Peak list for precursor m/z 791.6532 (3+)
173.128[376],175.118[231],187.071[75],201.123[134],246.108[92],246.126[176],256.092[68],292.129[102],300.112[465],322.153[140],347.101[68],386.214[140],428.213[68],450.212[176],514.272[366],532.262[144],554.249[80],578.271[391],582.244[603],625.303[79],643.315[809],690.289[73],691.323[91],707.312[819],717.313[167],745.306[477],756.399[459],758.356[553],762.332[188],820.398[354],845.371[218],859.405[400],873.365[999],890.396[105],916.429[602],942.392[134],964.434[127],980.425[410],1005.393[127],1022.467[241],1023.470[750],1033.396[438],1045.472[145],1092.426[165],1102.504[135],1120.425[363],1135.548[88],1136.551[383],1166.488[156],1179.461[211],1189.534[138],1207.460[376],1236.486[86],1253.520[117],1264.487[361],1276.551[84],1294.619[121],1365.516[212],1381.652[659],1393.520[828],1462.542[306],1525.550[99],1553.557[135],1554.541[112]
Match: C(pyrocam)RPGQYQC(cam)SSGEC(cam)IEQQM(ox)R [likely]
Ion assignments:
873.37 b7
1393.52 b12
707.31 y5
643.32 y5-64
582.24 b5
916.43 y7-64
745.31 b6
300.11 b2
756.40 y6-64
1033.40 b8
980.43 y7
578.27 y4
1207.46 b10
514.27 y4-64
1120.43 b9
1264.49 b11
820.40 y6
175.12 y1
845.37 a7
1179.46 a10
450.21 y3
717.31 a6
1092.43 a9
1166.49 y9
1045.47 y8-64
386.21 y3-64
322.15 y2
1553.56 b13
1253.52 y10
292.13 internal QY
1525.55 a13
1236.49 y10-17
1276.55 y11-64
554.25 a5
187.07 internal GE
690.29 y5-17
347.10 internal GEC(cam)

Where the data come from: This one is from Schistosoma mansoni. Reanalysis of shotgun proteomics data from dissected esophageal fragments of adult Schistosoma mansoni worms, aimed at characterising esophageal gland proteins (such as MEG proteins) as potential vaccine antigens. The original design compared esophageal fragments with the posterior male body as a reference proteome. Sample conditions: material: esophageal fragment of adult worm; time: adult, 45 days after mouse infection. Protease: trypsin. Note that the instrument was Q Exactive HF.